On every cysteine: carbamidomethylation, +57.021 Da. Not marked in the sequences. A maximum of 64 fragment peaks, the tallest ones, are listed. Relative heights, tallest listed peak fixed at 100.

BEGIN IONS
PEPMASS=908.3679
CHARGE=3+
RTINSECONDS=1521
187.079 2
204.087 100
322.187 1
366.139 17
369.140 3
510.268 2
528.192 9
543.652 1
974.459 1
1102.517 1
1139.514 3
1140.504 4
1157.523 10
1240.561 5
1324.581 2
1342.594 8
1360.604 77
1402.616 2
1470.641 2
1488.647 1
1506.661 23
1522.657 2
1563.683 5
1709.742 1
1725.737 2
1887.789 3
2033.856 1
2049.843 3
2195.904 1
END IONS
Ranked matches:
1. EEQFN[Glycan:HexNAc3Hex5Fuc1]STFR | 90%
Modified residues: an N-glycan of composition HexNAc3Hex5Fuc1 on N5; Mass error: +2.5 ppm; Explained intensity: 87%; Backbone bonds with an ion: 2 of 8; Protein's organism: Homo sapiens; Precursor neutral mass: 2722.082 Da; Stretches of unproven order: E1-N5, S6-T7, F8-R9
Assigned peaks: 204.087 HexNAc oxonium, 322.187 y2, 366.139 HexHexNAc oxonium, 369.140 b3-18, 510.268 y4, 528.192 Hex2HexNAc oxonium, 1157.523 Y0, 1360.604 Y1, 1506.661 Y1+Fuc, 1563.683 Y2, 1709.742 Y2+Fuc, 1725.737 Y3, 1887.789 Y4, 2049.843 Y5

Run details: The biological material was derived from Homo sapiens. Proteins were proteolysed with trypsin. Fragment spectra were generated by CID and measured on Q Exactive HF.